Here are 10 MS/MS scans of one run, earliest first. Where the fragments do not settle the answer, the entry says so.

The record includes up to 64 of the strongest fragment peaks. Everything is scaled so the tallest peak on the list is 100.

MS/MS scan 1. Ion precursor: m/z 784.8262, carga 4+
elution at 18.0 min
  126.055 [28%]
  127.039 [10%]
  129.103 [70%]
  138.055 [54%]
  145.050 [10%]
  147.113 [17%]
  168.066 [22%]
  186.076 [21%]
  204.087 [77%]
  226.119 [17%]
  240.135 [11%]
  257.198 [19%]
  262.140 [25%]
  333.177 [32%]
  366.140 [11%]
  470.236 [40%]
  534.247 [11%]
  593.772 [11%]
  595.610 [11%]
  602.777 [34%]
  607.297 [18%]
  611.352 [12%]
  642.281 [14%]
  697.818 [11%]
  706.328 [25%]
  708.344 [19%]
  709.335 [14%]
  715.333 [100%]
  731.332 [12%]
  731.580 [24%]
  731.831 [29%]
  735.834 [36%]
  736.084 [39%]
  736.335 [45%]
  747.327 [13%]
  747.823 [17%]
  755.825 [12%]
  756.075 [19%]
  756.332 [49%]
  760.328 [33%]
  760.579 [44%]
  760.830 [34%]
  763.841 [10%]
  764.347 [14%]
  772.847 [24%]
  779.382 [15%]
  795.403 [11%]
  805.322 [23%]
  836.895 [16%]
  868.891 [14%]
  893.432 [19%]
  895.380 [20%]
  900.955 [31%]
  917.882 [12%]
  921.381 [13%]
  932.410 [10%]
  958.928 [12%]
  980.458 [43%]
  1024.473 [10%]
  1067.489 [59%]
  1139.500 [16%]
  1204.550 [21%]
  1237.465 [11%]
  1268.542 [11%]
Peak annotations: none made
Possible identities: no reliable match
Precursor neutral mass: 3135.276 Da

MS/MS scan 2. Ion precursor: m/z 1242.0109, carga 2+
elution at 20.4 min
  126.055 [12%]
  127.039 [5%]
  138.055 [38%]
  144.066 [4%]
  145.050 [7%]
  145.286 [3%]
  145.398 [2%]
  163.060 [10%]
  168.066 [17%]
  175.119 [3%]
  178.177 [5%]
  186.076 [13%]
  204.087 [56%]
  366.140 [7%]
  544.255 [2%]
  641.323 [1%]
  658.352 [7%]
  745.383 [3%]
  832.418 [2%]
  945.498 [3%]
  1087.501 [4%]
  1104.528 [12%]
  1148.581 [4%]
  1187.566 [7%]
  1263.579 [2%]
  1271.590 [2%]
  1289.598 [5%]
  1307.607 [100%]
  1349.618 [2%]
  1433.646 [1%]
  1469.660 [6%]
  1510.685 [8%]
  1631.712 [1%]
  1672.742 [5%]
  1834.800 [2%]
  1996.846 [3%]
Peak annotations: 138.055 (ox HexNAc fragment); 144.066 (ox HexNAc fragment); 168.066 (ox HexNAc-2H2O); 175.119 (y1); 186.076 (ox HexNAc-H2O); 204.087 (ox HexNAc); 366.140 (ox HexHexNAc); 641.323 (y6-NH3); 658.352 (y6); 745.383 (y7); 832.418 (y8); 1104.528 (Y0); 1307.607 (Y1); 1510.685 (Y2); 1672.742 (Y3); 1834.800 (Y4); 1996.846 (Y5)
Possible identities:
#1 TGN[Glycan:HexNAc2Hex6]SSPASVER (fairly confident)
Mods: an N-glycan of composition HexNAc2Hex6 on N3
Calculated mass: 2481.9964 Da
Matched intensity: 77%
Backbone bonds with an ion: 4 of 10
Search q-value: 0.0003
Protein match: Transport and Golgi organization protein 1 homolog (Mia3, Q8BI84)
Precursor neutral mass: 2482.007 Da
Residues the ladder does not order: T1-N3, P6-E10

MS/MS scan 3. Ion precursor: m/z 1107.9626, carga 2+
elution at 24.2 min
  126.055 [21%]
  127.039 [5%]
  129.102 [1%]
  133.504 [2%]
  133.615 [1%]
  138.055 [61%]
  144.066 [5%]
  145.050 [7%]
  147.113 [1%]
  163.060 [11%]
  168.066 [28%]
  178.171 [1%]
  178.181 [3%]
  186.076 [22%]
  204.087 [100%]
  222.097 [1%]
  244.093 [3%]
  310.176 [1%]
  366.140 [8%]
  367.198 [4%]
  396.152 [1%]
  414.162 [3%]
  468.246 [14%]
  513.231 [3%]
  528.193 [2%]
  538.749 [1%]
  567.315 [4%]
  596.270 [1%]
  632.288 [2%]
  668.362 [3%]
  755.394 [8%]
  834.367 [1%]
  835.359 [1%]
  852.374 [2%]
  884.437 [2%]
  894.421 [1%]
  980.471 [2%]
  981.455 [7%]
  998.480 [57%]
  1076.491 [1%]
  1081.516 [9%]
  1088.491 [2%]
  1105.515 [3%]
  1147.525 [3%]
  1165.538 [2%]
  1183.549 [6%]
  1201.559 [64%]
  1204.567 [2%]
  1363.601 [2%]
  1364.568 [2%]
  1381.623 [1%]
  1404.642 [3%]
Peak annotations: 129.102 (y1-H2O); 138.055 (ox HexNAc fragment); 144.066 (ox HexNAc fragment); 147.113 (y1); 168.066 (ox HexNAc-2H2O); 186.076 (ox HexNAc-H2O); 204.087 (ox HexNAc); 244.093 (b2); 310.176 (y2); 366.140 (ox HexHexNAc); 367.198 (y3); 414.162 (b4-H2O); 468.246 (y4); 513.231 (b5-H2O); 528.193 (ox Hex2HexNAc); 567.315 (y5); 632.288 (b6); 668.362 (y6); 755.394 (y7); 834.367 (b8-H2O); 852.374 (b8); 884.437 (y8); 998.480 (Y0); 1201.559 (Y1); 1404.642 (Y2)
Possible identities:
#1 NESTVTGYK carrying about 1216 Da of N-glycan of unsettled composition (fairly confident)
Precursor neutral mass: 2213.911 Da

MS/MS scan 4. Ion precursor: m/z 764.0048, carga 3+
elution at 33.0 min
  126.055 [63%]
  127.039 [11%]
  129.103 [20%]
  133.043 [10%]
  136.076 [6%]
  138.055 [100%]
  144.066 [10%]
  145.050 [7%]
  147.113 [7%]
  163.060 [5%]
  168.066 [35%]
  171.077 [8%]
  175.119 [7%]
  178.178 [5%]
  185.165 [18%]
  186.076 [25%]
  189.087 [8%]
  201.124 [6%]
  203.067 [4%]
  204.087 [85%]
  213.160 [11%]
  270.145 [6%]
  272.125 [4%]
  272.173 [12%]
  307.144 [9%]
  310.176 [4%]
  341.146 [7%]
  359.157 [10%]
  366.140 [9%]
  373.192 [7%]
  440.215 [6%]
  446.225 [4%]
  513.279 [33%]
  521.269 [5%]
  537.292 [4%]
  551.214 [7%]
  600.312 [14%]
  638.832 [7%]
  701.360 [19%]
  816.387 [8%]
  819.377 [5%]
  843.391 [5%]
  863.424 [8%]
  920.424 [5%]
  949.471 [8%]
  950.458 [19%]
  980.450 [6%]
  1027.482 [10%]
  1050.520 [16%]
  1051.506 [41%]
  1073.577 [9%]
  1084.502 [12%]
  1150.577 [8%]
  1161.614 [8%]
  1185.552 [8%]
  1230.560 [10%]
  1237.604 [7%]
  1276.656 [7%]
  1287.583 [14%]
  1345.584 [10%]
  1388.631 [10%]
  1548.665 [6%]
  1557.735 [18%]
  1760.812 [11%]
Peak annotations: 133.043 (immonium C(cam)); 138.055 (ox HexNAc fragment); 144.066 (ox HexNAc fragment); 168.066 (ox HexNAc-2H2O); 171.077 (internal TS-H2O); 175.119 (y1); 185.165 (a2); 186.076 (ox HexNAc-H2O); 189.087 (internal TS); 204.087 (ox HexNAc); 213.160 (b2); 272.173 (y2); 366.140 (ox HexHexNAc); 373.192 (b3); 513.279 (y5); 600.312 (y6); 701.360 (y7); 816.387 (y8); 1027.482 (y10); 1084.502 (y11); 1185.552 (y12); 1345.584 (y13); 1557.735 (Y0); 1760.812 (Y1)
Possible identities:
#1 VIC[Carbamidomethyl]TGPN[Glycan:HexNAc2Hex2]DTSPGSPR with an M+2 precursor (fairly confident)
Mods: carbamidomethylation on C3 and an N-glycan of composition HexNAc2Hex2 on N7
Calculated mass: 2286.9897 Da
Matched intensity: 55%
Backbone bonds with an ion: 10 of 14
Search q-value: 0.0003
Precursor neutral mass: 2288.993 Da (M+2 peak)
Residues the ladder does not order: V1-I2, P6-N7, P11-S13

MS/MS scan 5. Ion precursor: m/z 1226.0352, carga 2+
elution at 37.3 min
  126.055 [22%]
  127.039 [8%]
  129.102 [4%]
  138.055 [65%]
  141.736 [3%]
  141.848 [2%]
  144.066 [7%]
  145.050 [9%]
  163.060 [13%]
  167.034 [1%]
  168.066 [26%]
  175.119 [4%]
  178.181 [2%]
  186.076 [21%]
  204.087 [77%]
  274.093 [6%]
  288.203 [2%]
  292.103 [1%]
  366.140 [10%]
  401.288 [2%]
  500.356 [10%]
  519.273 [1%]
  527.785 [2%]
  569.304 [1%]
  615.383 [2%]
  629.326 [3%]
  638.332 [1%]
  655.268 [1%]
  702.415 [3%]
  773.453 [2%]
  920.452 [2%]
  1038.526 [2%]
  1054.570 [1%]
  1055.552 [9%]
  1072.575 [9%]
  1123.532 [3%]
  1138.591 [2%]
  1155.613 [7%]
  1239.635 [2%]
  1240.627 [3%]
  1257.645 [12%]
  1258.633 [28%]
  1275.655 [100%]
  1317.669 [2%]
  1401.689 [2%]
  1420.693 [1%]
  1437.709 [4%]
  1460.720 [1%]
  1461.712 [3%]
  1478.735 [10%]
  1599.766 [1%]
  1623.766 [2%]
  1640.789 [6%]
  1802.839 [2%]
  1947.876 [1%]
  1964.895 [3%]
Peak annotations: 138.055 (ox HexNAc fragment); 144.066 (ox HexNAc fragment); 168.066 (ox HexNAc-2H2O); 175.119 (y1); 186.076 (ox HexNAc-H2O); 204.087 (ox HexNAc); 288.203 (y2); 366.140 (ox HexHexNAc); 401.288 (y3); 500.356 (y4); 615.383 (y5); 638.332 (Y1 2+); 655.268 (b7-NH3); 702.415 (y6); 773.453 (y7); 1072.575 (Y0); 1275.655 (Y1); 1478.735 (Y2); 1640.789 (Y3); 1802.839 (Y4); 1964.895 (Y5)
Possible identities:
#1 QGNASDVILR plus an N-glycan near 1378 Da; its composition is open (fairly confident)
Precursor neutral mass: 2450.056 Da

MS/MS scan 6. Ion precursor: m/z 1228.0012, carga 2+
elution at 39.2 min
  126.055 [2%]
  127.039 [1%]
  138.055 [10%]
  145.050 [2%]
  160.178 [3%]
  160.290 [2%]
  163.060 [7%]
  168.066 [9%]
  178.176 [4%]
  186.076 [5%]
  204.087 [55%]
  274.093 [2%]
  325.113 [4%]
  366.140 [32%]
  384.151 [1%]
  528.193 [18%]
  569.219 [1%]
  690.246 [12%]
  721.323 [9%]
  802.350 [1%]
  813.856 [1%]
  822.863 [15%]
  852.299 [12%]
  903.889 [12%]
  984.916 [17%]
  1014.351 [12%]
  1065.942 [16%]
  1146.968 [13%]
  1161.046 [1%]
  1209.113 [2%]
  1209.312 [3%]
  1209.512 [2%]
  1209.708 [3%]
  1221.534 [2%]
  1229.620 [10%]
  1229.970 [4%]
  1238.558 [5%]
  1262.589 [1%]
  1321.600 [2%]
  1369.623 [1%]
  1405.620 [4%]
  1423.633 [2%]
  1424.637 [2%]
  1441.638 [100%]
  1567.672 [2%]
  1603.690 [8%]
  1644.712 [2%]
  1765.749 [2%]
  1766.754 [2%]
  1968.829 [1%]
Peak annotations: none made
Possible identities: unassigned
Precursor neutral mass: 2453.988 Da

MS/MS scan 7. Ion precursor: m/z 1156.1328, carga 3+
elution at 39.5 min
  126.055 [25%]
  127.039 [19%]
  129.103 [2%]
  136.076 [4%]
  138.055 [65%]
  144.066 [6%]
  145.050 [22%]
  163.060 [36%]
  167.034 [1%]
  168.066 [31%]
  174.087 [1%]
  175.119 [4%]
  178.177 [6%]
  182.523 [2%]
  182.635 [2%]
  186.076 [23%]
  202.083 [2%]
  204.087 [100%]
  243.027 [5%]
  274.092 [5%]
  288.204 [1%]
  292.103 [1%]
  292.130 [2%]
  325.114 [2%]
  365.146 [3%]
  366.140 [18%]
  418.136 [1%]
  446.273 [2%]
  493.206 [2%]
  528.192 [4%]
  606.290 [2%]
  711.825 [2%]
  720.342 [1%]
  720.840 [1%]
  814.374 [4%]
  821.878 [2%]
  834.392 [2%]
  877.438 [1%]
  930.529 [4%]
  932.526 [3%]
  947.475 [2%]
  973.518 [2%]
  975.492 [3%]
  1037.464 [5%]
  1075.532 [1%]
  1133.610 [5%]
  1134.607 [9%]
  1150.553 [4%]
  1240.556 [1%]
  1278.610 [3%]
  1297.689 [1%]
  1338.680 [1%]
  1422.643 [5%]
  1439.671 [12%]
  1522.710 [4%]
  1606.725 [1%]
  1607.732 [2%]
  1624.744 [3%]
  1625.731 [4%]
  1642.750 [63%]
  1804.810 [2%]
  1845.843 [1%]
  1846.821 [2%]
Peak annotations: 136.076 (immonium Y); 138.055 (ox HexNAc fragment); 144.066 (ox HexNAc fragment); 168.066 (ox HexNAc-2H2O); 174.087 (a2); 175.119 (y1); 186.076 (ox HexNAc-H2O); 202.083 (b2); 204.087 (ox HexNAc); 288.204 (y2); 292.130 (internal YQ); 365.146 (b3); 366.140 (ox HexHexNAc); 446.273 (y4); 493.206 (b4); 528.192 (ox Hex2HexNAc); 606.290 (b5); 720.342 (Y0 2+); 720.840 (Y0 2+ iso1); 821.878 (Y1 2+); 834.392 (y7); 947.475 (y8); 1075.532 (y9); 1439.671 (Y0); 1642.750 (Y1); 1845.843 (Y2)
Possible identities:
#1 NSYQLC[Carbamidomethyl]NNGTLR with an N-glycan of about 2027 Da, composition not settled (fairly confident)
Precursor neutral mass: 3465.377 Da

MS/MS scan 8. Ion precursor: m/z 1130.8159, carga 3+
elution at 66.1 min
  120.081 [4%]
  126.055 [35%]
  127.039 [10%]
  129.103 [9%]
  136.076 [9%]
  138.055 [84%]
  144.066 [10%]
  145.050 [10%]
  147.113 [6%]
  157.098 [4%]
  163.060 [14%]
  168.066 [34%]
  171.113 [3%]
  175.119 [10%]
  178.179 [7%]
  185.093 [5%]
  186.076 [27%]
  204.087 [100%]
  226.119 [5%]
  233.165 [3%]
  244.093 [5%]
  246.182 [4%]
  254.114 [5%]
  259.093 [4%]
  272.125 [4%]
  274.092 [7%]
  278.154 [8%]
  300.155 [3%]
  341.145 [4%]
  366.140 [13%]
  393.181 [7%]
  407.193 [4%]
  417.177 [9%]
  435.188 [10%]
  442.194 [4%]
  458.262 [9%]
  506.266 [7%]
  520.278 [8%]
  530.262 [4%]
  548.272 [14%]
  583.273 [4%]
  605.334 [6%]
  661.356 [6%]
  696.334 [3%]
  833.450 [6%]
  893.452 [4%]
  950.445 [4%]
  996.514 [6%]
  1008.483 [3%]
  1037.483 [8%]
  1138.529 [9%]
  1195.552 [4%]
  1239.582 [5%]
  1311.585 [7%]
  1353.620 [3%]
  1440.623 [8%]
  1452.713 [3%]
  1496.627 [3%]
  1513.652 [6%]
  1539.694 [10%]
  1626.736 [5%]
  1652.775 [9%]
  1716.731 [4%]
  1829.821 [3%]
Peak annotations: none made
Possible identities: unknown
Precursor neutral mass: 3389.426 Da

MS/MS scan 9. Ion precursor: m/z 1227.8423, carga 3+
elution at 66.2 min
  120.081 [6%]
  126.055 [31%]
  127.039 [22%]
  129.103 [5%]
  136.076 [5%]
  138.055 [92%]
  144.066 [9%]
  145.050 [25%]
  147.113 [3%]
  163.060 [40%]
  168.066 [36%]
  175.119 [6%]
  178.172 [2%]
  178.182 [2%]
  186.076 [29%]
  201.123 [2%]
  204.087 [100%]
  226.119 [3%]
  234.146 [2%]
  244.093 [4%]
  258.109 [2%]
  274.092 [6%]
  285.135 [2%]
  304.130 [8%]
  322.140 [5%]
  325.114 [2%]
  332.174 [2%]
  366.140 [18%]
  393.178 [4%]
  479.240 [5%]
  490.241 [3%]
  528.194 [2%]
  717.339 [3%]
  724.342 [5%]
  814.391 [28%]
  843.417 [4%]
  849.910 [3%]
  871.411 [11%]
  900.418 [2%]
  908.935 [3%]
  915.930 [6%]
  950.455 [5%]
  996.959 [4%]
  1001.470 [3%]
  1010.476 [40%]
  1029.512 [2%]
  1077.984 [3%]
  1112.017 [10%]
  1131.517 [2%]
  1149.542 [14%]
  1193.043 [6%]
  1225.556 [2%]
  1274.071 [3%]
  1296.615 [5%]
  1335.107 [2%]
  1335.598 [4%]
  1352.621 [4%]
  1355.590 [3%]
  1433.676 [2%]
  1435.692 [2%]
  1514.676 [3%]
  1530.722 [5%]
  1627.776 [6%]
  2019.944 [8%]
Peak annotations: 120.081 (immonium F); 138.055 (ox HexNAc fragment); 144.066 (ox HexNAc fragment); 168.066 (ox HexNAc-2H2O); 175.119 (y1); 186.076 (ox HexNAc-H2O); 204.087 (ox HexNAc); 285.135 (internal HF); 304.130 (b3-H2O); 322.140 (b3); 332.174 (internal PPH); 366.140 (ox HexHexNAc); 393.178 (b4); 479.240 (internal PPHF); 528.194 (ox Hex2HexNAc); 724.342 (b7); 843.417 (a8); 871.411 (b8); 908.935 (Y0 2+); 950.455 (b9-H2O); 1010.476 (Y1 2+); 1112.017 (Y2 2+); 1193.043 (Y3 2+); 1274.071 (Y4 2+); 2019.944 (Y1)
Possible identities:
#1 SSFAPPHFPVC[Carbamidomethyl]MLGN[Glycan:HexNAc2Hex9]R (fairly confident)
Mods: carbamidomethylation on C11 and an N-glycan of composition HexNAc2Hex9 on N15
Calculated mass: 3680.4890 Da
Matched intensity: 61%
Backbone bonds with an ion: 5 of 15
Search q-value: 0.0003
Precursor neutral mass: 3680.505 Da
Residues the ladder does not order: S1-F3, P5-H7, P9-N15

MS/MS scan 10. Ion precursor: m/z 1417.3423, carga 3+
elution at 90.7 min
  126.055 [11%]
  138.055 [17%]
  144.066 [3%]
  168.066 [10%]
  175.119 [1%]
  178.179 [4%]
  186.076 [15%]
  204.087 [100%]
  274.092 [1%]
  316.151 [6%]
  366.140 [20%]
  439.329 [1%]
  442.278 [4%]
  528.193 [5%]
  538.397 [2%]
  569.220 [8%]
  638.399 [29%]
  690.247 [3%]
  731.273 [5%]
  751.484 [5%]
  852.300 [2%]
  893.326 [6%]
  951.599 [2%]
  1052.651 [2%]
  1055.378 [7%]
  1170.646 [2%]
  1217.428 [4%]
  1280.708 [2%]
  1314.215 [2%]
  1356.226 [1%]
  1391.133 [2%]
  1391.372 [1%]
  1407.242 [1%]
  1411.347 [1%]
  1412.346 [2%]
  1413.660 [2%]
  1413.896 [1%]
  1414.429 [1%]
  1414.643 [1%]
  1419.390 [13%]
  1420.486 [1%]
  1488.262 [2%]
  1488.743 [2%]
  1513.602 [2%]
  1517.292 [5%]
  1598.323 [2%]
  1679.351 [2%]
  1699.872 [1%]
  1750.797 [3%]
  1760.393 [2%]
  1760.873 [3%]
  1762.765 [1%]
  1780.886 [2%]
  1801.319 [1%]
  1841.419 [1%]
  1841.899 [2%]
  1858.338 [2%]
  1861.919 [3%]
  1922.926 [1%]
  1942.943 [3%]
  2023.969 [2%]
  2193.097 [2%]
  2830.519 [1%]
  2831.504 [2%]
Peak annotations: 138.055 (ox HexNAc fragment); 144.066 (ox HexNAc fragment); 168.066 (ox HexNAc-2H2O); 175.119 (y1); 186.076 (ox HexNAc-H2O); 204.087 (ox HexNAc); 366.140 (ox HexHexNAc); 442.278 (y4); 528.193 (ox Hex2HexNAc); 638.399 (y6); 751.484 (y7); 951.599 (y9); 1052.651 (y10); 1314.215 (Y0 2+); 1517.292 (Y2 2+); 1598.323 (Y3 2+); 1679.351 (Y4 2+)
Possible identities:
#1 SVSVAAGDSTVLN[Glycan:HexNAc4Hex5]C[Carbamidomethyl]TLTSLLPVGPIR (fairly confident)
Mods: an N-glycan of composition HexNAc4Hex5 on N13 and carbamidomethylation on C14
Calculated mass: 4248.9816 Da
Matched intensity: 63%
Backbone bonds with an ion: 6 of 25
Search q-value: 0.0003
Protein match: Tyrosine-protein phosphatase non-receptor type substrate 1 (Sirpa, P97797)
Precursor neutral mass: 4249.005 Da
Residues the ladder does not order: S1-L16, S18-L19, P21-V22, G23-I25

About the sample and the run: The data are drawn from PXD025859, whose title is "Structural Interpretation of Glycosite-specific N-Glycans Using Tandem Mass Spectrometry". Experimental condition: organism: Mus musculus; material: brain; treatment: untreated; extract: MAX glycopeptide enrichment. The digestion used trypsin. Fragmentation was carried out by HCD, with Orbitrap Fusion Lumos as the instrument.